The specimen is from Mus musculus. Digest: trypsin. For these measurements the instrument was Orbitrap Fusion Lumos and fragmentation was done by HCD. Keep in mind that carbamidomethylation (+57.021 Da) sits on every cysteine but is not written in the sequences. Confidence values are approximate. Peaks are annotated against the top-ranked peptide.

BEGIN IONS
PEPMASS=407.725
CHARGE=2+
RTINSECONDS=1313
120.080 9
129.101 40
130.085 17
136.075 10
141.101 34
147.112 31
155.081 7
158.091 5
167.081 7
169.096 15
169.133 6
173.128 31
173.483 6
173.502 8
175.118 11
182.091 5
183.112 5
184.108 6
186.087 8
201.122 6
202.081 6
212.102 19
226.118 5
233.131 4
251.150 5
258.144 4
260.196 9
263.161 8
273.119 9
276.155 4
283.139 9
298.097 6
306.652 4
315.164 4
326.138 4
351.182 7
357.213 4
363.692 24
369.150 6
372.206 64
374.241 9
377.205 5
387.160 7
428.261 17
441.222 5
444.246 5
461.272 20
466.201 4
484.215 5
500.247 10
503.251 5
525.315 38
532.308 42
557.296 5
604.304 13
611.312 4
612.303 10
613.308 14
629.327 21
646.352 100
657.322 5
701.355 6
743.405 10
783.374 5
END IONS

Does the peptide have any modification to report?
No reportable modification.

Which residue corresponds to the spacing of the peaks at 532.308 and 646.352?
The observed gap, 114.044, agrees with the residue mass of asparagine (N), 114.043.

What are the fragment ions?
147.112 → y1 +K
260.196 → y2 +L
374.241 → y3 +N
461.272 → y4 +S
532.308 → y5 +A
646.352 → y6 +N
743.405 → y7 +P
372.206 → y7^2
169.096 → b2 +AP
283.139 → b3 +N
129.101 → y1-H2O
130.085 → y1-NH3
357.213 → y3-NH3
444.246 → y4-NH3
258.144 → y5-NH3^2
629.327 → y6-NH3
315.164 → y6-NH3^2
363.692 → y7-NH3^2
141.101 → a2
158.091 → internal NA-CO
184.108 → internal PN-CO
186.087 → internal NA
202.081 → internal SN
212.102 → internal PN
273.119 → internal NAS
387.160 → internal NASN
484.215 → internal PNASN

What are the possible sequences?
APNASNLK 0.99

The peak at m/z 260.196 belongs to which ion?
m/z 260.196 is y2: the last 2 residues (LK), charge 1+.

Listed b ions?
b2 and b3.